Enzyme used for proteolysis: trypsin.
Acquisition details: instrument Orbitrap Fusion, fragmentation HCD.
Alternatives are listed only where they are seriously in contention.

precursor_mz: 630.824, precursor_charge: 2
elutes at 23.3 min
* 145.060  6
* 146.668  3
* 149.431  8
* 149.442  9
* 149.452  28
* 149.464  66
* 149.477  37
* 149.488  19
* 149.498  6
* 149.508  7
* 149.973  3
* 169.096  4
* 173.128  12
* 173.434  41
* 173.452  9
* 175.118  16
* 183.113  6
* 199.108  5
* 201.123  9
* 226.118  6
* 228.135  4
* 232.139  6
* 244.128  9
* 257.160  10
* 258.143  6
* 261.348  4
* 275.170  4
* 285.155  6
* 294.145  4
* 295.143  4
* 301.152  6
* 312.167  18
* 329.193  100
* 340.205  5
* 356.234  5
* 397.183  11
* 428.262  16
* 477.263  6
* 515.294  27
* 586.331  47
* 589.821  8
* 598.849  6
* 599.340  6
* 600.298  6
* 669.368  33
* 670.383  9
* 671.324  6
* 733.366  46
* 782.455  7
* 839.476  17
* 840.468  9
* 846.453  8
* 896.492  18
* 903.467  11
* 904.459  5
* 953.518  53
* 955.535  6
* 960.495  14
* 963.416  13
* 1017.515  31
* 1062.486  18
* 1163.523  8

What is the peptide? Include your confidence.
SGVGGGIM[Oxidation]ASVPGR (99%)

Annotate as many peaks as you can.
y1 (175.118), y2 (232.139), y3 (329.193), y4 (428.262), y5 (515.294), y6 (586.331), y7 (733.366), y8 (846.453), y9 (903.467), y10 (960.495), y11 (1017.515), b2 (145.060), b3 (244.128), b4 (301.152), y3-NH3 (312.167), y7-CH4SO (669.368), y8-CH4SO (782.455), y9-CH4SO (839.476), y10-CH4SO (896.492), y11-CH4SO (953.518), b3-H2O (226.118), b6-H2O (397.183), internal GGI (228.135), internal ASV (258.143), internal GGGI (285.155)

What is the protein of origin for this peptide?
Glutaminase (glsA, Q189A6), residues 261 to 274.

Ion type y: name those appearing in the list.
y1, y2, y3, y4, y5, y6, y7, y8, y9, y10 and y11.

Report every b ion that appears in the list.
b2, b3 and b4.

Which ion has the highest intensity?
m/z 329.193 is identified as y3, representing the last 3 residues (PGR), charge 1+.